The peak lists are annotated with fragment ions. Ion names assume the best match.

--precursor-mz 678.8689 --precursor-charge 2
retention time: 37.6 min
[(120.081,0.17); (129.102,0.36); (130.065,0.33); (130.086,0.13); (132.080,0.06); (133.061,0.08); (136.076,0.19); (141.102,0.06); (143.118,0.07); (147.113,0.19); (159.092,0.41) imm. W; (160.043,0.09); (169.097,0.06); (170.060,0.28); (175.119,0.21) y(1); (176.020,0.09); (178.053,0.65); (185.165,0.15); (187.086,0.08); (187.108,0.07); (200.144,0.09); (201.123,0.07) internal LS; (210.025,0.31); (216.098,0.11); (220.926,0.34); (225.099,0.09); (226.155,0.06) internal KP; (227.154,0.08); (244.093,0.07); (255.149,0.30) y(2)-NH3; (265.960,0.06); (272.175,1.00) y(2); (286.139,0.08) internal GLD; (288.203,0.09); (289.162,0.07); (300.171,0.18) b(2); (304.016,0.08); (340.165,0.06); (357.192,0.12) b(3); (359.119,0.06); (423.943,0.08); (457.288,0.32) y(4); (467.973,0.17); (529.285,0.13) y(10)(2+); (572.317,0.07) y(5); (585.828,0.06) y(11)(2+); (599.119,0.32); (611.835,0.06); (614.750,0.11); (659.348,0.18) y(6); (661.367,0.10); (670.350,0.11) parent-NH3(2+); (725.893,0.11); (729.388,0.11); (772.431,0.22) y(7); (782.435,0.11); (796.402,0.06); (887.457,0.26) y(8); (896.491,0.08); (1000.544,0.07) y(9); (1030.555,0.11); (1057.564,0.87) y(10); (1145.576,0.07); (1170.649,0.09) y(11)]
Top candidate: WIGLDLSN[+0.9840]GKPR
Confidence in the match: secure, 99%
Modified residues: deamidation on N8 | Formula: C61H97N17O18 | Calculated mass: 1355.7197 Da | Precursor error: +2.6 ppm | Bonds covered: 10 of 11 | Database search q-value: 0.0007 | From protein: T-complex protein 1 subunit alpha (TCP1, P17987) | Position in protein: 485-496

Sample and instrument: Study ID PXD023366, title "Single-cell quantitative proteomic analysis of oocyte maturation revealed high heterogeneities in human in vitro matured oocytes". Species: Homo sapiens. Conditions of this sample: material: oocyte (single cell); time: germinal vesicle stage; treatment: none (immature). The digest was prepared with trypsin. Data were collected with HCD fragmentation on Q Exactive HF.